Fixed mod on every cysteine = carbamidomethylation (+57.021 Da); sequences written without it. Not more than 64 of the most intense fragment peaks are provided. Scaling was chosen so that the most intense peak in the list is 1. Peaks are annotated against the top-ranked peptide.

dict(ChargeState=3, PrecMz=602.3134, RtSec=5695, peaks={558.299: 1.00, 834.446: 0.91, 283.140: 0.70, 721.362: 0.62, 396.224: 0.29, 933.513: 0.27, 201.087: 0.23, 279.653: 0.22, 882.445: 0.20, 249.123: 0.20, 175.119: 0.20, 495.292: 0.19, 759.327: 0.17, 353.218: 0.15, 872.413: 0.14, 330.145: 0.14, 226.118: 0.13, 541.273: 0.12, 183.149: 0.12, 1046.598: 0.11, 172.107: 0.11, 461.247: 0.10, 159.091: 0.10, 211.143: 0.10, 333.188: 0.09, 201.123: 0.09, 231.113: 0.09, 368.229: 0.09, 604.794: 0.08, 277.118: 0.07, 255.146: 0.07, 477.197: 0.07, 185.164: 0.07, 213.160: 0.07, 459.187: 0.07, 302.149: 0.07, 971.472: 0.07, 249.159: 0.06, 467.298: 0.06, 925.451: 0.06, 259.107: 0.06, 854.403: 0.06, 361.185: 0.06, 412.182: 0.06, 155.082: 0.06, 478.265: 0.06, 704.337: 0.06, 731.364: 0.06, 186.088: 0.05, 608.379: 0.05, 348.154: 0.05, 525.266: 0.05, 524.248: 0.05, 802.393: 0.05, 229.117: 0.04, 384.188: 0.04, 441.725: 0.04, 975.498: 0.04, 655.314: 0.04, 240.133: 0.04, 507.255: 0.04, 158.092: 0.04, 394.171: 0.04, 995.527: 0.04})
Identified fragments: 155.082 is int PG, 158.092 is y1-17, 175.119 is y1, 185.164 is int LV-28, 186.088 is int GQ, 201.087 is int AE, 213.160 is int LV, 226.118 is int PQ, 249.123 is a2, 259.107 is b2-18, 277.118 is b2, 279.653 is y5^2, 283.140 is int PGQ, 330.145 is b3-18, 333.188 is y3, 348.154 is b3, 361.185 is y6^2, 384.188 is int PQGT, 396.224 is int PGQL, 412.182 is int EPGQ, 459.187 is b4-18, 461.247 is y4, 477.197 is b4, 495.292 is int PGQLV, 541.273 is y5-17, 558.299 is y5, 608.379 is int PGQLVI, 704.337 is y6-17, 721.362 is y6, 759.327 is b7, 834.446 is y7, 854.403 is b8-18, 872.413 is b8, 933.513 is y8, 1046.598 is y9
Candidates:
- EFAEPGQLVIYPQGTR | confident
Chemical formula: C82H125N21O25; Theoretical neutral mass: 1803.9155 Da; Precursor mass error: +1.6 ppm; Bonds covered: 11 of 15; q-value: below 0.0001; Protein match: Acyltransferase family protein (SPO0339, Q5LXD2); Species: Ruegeria pomeroyi

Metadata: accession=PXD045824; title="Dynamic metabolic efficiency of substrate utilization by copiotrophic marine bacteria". Organisms in this study: Alteromonas macleodii and Ruegeria pomeroyi DSS-3. Conditions of this sample: strain: DSS-3; material: cells; medium: acetate. Digestion enzyme: trypsin. Instrument for these spectra: Orbitrap Fusion.